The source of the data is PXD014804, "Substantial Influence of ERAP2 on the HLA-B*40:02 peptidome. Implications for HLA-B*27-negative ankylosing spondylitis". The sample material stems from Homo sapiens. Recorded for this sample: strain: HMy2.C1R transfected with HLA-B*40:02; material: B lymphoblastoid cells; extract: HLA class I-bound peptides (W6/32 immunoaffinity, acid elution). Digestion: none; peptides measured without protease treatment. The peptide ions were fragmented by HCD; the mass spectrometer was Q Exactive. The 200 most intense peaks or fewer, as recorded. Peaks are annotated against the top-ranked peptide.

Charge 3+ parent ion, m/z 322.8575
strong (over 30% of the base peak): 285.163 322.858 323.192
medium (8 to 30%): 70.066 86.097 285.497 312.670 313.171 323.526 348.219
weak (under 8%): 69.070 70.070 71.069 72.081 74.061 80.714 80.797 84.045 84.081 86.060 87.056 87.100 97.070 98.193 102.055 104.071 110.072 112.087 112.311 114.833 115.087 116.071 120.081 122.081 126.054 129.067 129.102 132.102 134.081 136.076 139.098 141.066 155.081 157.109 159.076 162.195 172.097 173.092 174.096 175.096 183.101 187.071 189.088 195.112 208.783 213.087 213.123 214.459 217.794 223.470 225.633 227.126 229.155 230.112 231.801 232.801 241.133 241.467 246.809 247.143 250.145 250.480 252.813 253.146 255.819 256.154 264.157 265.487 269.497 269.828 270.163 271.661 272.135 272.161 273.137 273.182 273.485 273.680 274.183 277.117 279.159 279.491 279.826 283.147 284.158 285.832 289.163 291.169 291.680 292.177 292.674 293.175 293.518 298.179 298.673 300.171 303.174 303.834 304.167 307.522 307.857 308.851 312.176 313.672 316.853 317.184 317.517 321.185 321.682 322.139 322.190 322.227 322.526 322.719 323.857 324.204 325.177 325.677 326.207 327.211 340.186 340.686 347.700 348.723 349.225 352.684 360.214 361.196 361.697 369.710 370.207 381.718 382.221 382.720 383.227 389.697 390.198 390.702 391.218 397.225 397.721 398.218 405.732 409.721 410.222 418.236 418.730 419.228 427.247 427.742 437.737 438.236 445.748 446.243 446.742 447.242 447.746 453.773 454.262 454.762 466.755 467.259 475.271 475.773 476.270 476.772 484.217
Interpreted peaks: 132.10 (y1 +L); 229.16 (y2 +P); 326.21 (y3 +P); 348.22 (y6++ +RRG); 405.73 (y7++ +D); 272.14 (b2 +RD); 292.67 (b4++ +RR); 321.19 (b5++ +G); 369.71 (b6++ +P); 418.24 (b7++ +P); 410.22 (b3-H2O); 284.16 (b4-NH3++); 312.18 (b5-H2O++); 312.67 (b5-NH3++); 361.20 (b6-NH3++); 409.72 (b7-NH3++); 316.85 (precursor-H2O+++); 317.18 (precursor-NH3+++); 322.86 (precursor+++); 155.08 (internal GP); 195.11 (internal PP); 70.07 (P immonium); 86.10 (L/I immonium); 112.09 (R-NH3 immonium); 71.07 (P immonium 13C); 87.10 (L/I immonium 13C); 273.14 (b2 13C); 293.18 (b4++ 13C); 313.17 (b5-NH3++ 13C); 313.67 (b5-NH3++ 13C2); 317.52 (precursor-NH3+++ 13C); 323.19 (precursor+++ 13C); 323.53 (precursor+++ 13C2); 323.86 (precursor+++ 13C3); 327.21 (y3 13C); 348.72 (y6++ 13C); 349.23 (y6++ 13C2); 361.70 (b6-NH3++ 13C)
Leading candidate: RDRRGPPL
Confidence: probable
Matched intensity: 62%; Backbone bonds with an ion: 6 of 7; Taxon: Homo sapiens; Observed mass: 965.551 Da